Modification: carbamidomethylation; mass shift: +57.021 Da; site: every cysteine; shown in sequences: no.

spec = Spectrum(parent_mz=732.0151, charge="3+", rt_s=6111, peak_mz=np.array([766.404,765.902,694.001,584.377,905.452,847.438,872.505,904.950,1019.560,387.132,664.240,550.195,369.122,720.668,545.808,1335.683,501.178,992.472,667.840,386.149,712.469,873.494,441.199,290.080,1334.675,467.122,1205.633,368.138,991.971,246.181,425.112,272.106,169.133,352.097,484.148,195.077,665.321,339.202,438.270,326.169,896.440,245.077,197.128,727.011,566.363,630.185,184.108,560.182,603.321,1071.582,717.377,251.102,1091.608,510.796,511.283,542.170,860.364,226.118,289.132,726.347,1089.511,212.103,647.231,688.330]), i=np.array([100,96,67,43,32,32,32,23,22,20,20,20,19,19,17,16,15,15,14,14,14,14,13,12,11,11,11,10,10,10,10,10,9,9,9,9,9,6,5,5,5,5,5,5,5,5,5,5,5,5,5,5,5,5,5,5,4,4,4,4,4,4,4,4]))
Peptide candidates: {"(carb)-NPMDYPVEDAFCKPQLVK": "very high, 99%"}
Mods: carbamylation on the N-terminus
Monoisotopic mass: 2193.0235 Da
Precursor error: +0.0 ppm
Share of listed intensity explained: 68%
Bond coverage: 12 of 17
Species: Homo sapiens
Observed mass: 2193.023 Da
Residues whose order the peaks leave open: N1-M3, P14-L16, V17-K18
Matched peaks: 766.404 is y13++ isotope | 765.902 is y13++ | 584.377 is y5+ | 905.452 is y15++ isotope | 847.438 is y14++ | 872.505 is y7+ | 904.950 is y15++ | 1019.560 is y8+ | 664.240 is b5+ | 369.122 is b3-NH3+ | 545.808 is y9++ | 1335.683 is y11+ isotope | 501.178 is b4+ | 667.840 is y11++ | 386.149 is b3+ | 712.469 is y6+ | 441.199 is int. PVED | 1334.675 is y11+ | 1205.633 is y10+ | 368.138 is b3-H2O+ | 246.181 is y2+ | 169.133 is int. PV-CO | 484.148 is b4-NH3+ | 339.202 is int. PQL | 438.270 is int. PQLV | 326.169 is int. PVE | 896.440 is y15-NH3++ | 245.077 is int. ED | 197.128 is int. PV | 603.321 is y10++ | 717.377 is y12++ | 860.364 is b7+ | 226.118 is int. PQ | 289.132 is int. CK | 726.347 is parent-NH3+++

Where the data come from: The sample was sourced from Homo sapiens. Sample conditions: strain: OVCAR433; material: exosomes from cell culture; health: epithelial ovarian cancer; method: Q Exactive LC-MS/MS. Digestion: trypsin. Fragmentation method: HCD.